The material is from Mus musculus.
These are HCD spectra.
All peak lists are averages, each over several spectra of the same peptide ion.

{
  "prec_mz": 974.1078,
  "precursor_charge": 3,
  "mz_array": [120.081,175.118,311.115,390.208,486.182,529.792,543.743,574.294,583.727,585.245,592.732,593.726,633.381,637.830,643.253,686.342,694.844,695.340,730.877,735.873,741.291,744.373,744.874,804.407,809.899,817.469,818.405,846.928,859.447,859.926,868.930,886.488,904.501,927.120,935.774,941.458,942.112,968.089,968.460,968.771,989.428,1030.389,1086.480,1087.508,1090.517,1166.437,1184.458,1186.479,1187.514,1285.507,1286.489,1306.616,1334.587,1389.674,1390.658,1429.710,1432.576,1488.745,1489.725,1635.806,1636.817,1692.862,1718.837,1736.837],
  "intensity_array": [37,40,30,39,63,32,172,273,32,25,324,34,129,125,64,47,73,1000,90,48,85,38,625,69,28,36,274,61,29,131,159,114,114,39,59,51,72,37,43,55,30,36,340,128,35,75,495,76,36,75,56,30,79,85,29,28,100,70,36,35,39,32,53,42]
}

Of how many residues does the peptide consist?
25 residues in total.

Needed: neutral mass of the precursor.
Neutral mass = 3 × (m/z − 1.00728) = 2919.302 Da.

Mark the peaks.
| m/z | ion |
|---|---|
| 175.118 | y1 |
| 390.208 | y3 |
| 574.294 | y5 |
| 741.291 | y6 |
| 1030.389 | y9 |
| 1184.458 | y11 |
| 592.732 | y11(2+) |
| 1285.507 | y12 |
| 643.253 | y12(2+) |
| 1432.576 | y13 |
| 633.381 | b3 |
| 817.469 | b5 |
| 904.501 | b6 |
| 529.792 | b8(2+) |
| 637.830 | b10(2+) |
| 1389.674 | b11 |
| 695.340 | b11(2+) |
| 1488.745 | b12 |
| 744.874 | b12(2+) |
| 1635.806 | b13 |
| 818.405 | b13(2+) |
| 1736.837 | b14 |
| 868.930 | b14(2+) |
| 1090.517 | b19(2+) |
| 989.428 | y10-H3PO4 |
| 1086.480 | y11-H3PO4 |
| 1166.437 | y11-H2O |
| 543.743 | y11-H3PO4(2+) |
| 583.727 | y11-H2O(2+) |
| 1187.514 | y12-H3PO4 |
| 1334.587 | y13-H3PO4 |
| 886.488 | b6-H2O |
| 686.342 | b11-H2O(2+) |
| 735.873 | b12-H2O(2+) |
| 809.899 | b13-NH3(2+) |
| 1718.837 | b14-H2O |
| 859.926 | b14-H2O(2+) |
| 941.458 | precursor-H3PO4(3+) |
| 968.089 | precursor-H2O(3+) |
| 486.182 | int. PGTDD |
| 585.245 | int. PGTDDV |
| 120.081 | imm. F |
| 1286.489 | y12 iso1 |
| 1390.658 | b11 iso1 |
| 1489.725 | b12 iso1 |
| 1636.817 | b13 iso1 |

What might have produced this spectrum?
(itraq4)-SK(itraq4)EPSSPGTDDVFTPGSSDS(ph)PSSQR
Chance of being right: 0.98

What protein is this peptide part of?
Sodium/hydrogen exchanger 1 (Slc9a1, Q61165), residues 771 to 795.

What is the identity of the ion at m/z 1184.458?
You are looking at y11 at m/z 1184.458, which corresponds to the last 11 residues (PGSSDSPSSQR), charge 1+.